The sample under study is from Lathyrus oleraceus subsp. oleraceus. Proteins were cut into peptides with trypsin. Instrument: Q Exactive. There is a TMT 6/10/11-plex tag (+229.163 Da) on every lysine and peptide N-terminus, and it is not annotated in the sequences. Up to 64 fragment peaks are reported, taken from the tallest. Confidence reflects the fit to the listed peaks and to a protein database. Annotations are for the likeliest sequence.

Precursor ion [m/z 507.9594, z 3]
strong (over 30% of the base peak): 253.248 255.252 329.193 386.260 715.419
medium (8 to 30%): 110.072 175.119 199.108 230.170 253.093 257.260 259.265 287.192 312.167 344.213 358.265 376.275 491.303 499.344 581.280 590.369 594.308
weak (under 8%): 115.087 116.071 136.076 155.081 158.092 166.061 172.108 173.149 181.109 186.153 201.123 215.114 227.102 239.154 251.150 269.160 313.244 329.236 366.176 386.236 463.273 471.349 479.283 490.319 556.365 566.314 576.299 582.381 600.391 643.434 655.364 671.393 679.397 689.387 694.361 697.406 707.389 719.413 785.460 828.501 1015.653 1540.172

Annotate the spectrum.
175.119 is y1, 329.193 is y3, 581.280 is y5, 694.361 is y6, 287.192 is b1, 386.260 is b2, 499.344 is b3, 600.391 is b4, 715.419 is b5, 828.501 is b6, 158.092 is y1-NH3, 215.114 is y2-NH3, 312.167 is y3-NH3, 582.381 is b4-H2O, 697.406 is b5-H2O, 358.265 is a2, 471.349 is a3, 155.081 is internal PG, 251.150 is internal IH, 253.093 is internal HD, 366.176 is internal IHD, 110.072 is H immonium, 230.170 is tag ion

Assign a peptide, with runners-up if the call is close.
GVITDIIHDPGR
Est. probability: 99%

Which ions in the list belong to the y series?
y1, y3, y5 and y6.